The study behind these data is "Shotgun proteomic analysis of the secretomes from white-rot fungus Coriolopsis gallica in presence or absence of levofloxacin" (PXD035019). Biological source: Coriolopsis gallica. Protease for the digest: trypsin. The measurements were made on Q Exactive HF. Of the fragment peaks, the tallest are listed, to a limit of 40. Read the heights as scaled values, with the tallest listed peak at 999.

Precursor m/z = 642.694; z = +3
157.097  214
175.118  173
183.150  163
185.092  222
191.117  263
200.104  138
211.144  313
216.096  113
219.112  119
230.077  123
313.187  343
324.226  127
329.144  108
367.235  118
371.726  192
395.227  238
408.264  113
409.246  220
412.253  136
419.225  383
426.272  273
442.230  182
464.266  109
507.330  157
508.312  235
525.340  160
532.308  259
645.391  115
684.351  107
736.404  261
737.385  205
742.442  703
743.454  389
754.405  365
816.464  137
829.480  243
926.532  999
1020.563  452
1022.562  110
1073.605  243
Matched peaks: y4 419.225, y5 532.308, y6 645.391, y7 742.442, y7^2 371.726, y8 829.480, y9 926.532, y10 1073.605, b2 200.104, b3 313.187, b4 426.272, b5 525.340, b7 754.405, b4-18 408.264, b4-17 409.246, b5-18 507.330, b5-17 508.312, b7-18 736.404, b7-17 737.385, internal PS-28 157.097, internal PL-28 183.150, internal PS 185.092, internal PL 211.144, internal ND 230.077, internal PLI 324.226, internal VND 329.144, internal PSPL 395.227, internal LVND 442.230, y7 13C 743.454
Interpretation: QAILVNDVFPSPLITGNK (firm, 99%)
PTMs: none
Molecular formula: C88H144N22O26
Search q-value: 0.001
Order not shown by the fragments: Q1-A2, N6-D7, T15-K18